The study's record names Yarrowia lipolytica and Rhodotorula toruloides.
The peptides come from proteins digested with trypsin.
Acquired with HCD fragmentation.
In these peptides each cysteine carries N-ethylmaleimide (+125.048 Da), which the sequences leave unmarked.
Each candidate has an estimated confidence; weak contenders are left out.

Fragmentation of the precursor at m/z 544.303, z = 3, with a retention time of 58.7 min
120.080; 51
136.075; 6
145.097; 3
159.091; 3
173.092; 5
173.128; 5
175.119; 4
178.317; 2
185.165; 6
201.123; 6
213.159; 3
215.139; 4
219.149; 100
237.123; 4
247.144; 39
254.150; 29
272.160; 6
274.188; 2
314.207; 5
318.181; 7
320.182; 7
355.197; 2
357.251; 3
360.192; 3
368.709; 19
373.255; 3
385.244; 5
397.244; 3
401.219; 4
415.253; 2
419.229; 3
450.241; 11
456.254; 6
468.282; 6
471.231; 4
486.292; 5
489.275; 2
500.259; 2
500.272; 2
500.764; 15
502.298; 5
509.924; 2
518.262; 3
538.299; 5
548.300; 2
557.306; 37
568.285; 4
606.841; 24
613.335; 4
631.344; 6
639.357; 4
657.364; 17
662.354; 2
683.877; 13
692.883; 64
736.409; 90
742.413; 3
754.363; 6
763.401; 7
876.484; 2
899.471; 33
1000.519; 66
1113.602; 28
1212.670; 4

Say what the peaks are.
175.119  y1 +R
274.188  y2 +V
373.255  y3 +V
502.298  y4 +E
639.357  y5 +H
320.182  y5^2+
736.409  y6 +P
368.709  y6^2+
899.471  y7 +Y
450.241  y7^2+
1000.519  y8 +T
500.764  y8^2+
1113.602  y9 +I
557.306  y9^2+
1212.670  y10 +V
606.841  y10^2+
657.364  y11^2+ +T
692.883  y12^2+ +A
742.413  y13^2+ +V
247.144  b2 +FV
318.181  b3 +A
419.229  b4 +T
360.192  y6-NH3^2+
548.300  y9-H2O^2+
683.877  y12-H2O^2+
401.219  b4-H2O
219.149  a2
538.299  parent-H2O^3+
145.097  internal AT-CO
173.092  internal AT
173.128  internal TV-CO
185.165  internal VI-CO
201.123  internal TV
213.159  internal VI
215.139  internal IT
254.150  internal VAT-H2O
272.160  internal VAT
314.207  internal TVI
385.244  internal ATVI
415.253  internal TVIT
120.080  imm. F
136.075  imm. Y

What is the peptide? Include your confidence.
FVATVITYPHEVVR (prob. 0.99)
Probably co-isolated: RAQDPWLGTEMVVK, 3+, precursor 543.95. Ions: b4 471.231, b5 568.285, b6 754.363, y7 763.401, y8 876.484